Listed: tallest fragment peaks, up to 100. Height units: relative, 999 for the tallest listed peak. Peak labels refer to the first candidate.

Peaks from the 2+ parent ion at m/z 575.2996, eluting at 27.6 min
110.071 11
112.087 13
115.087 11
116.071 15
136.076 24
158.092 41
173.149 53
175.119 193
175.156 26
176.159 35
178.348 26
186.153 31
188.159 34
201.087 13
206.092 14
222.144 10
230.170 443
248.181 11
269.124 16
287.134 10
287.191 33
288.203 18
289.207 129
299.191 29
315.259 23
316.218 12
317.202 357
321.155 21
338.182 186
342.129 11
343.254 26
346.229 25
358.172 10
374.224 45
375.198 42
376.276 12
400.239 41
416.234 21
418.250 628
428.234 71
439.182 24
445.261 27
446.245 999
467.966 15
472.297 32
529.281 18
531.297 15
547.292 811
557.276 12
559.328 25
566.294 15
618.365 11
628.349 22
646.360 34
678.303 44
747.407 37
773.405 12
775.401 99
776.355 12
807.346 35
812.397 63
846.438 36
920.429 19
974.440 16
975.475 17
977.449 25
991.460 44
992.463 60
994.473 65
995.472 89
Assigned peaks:
| m/z | ion |
|---|---|
| 112.087 | immonium R-NH3 |
| 158.092 | y1-NH3 |
| 175.119 | y1 |
| 230.170 | whole tag |
| 287.134 | y2-NH3 |
| 315.259 | a1 |
| 343.254 | b1 |
| 358.172 | y3-NH3 |
| 375.198 | y3 |
| 472.297 | b2 |
| 559.328 | b3 |
| 566.294 | prec-H2O(2+) |
| 618.365 | a4 |
| 628.349 | b4-H2O |
| 646.360 | b4 |
| 678.303 | y6 |
| 747.407 | a5 |
| 775.401 | b5 |
| 807.346 | y7 |
| 846.438 | b6 |
| 975.475 | b7 |
Best match: [+229.1629]-LESSEAER (90%)
Calculated monoisotopic mass: 1148.5876 Da; Share of listed intensity explained: 22%; Backbone bonds with an ion: 7 of 7; From protein: Ankycorbin (RAI14, Q9P0K7); Location: 445-452

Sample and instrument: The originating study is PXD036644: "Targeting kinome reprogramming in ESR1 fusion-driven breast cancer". Organisms in this study: Homo sapiens and Mus musculus. Peptides were generated by digestion with trypsin. How were the spectra acquired? On LTQ Orbitrap, using HCD.